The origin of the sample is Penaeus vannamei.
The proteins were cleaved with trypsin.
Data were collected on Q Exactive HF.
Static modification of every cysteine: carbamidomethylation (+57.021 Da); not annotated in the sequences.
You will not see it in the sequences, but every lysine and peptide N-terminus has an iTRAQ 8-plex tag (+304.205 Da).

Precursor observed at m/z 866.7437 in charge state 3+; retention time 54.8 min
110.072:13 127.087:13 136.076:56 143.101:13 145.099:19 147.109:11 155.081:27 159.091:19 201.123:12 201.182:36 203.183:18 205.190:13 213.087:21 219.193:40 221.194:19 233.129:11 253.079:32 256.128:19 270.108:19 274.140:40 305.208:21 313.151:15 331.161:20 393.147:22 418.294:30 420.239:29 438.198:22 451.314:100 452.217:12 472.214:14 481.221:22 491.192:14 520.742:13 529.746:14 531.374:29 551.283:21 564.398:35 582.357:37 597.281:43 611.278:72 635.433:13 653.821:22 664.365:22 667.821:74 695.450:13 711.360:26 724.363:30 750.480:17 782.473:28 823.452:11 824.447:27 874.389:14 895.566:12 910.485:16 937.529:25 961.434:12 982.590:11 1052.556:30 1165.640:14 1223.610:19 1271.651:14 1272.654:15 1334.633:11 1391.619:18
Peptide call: DMHGESPYLIMFGPDICGPGT
ID confidence: 0.99
Chemical formula: C107[13C]7H172N27[15N]O35S3
Precursor error: +7.1 ppm
Matched intensity: 33%
Neutral mass: 2597.209 Da
Peaks accounted for:
110.072 13 immonium H
127.087 13 none
136.076 56 immonium Y
143.101 13 none
145.099 19 none
147.109 11 none
155.081 27 none
159.091 19 none
201.123 12 none
201.182 36 none
203.183 18 none
205.190 13 none
213.087 21 none
219.193 40 none
221.194 19 none
233.129 11 none
253.079 32 none
256.128 19 y(3)-H2O+
270.108 19 int. GPD
274.140 40 y(3)+
305.208 21 none
313.151 15 y(4)-H2O+
331.161 20 y(4)+
393.147 22 none
418.294 30 none
420.239 29 b(1)+
438.198 22 none
451.314 100 none
452.217 12 none
472.214 14 b(6)-H2O++
481.221 22 b(6)++
491.192 14 y(5)+
520.742 13 b(7)-H2O++
529.746 14 b(7)++
531.374 29 none
551.283 21 b(2)+
564.398 35 none
582.357 37 none
597.281 43 none
611.278 72 b(8)++
635.433 13 none
653.821 22 none
664.365 22 none
667.821 74 b(9)++
695.450 13 none
711.360 26 none
724.363 30 b(10)++
750.480 17 none
782.473 28 none
823.452 11 none
824.447 27 none
874.389 14 none
895.566 12 none
910.485 16 none
937.529 25 none
961.434 12 b(6)+
982.590 11 none
1052.556 30 none
1165.640 14 none
1223.610 19 none
1271.651 14 none
1272.654 15 none
1334.633 11 b(9)+
1391.619 18 none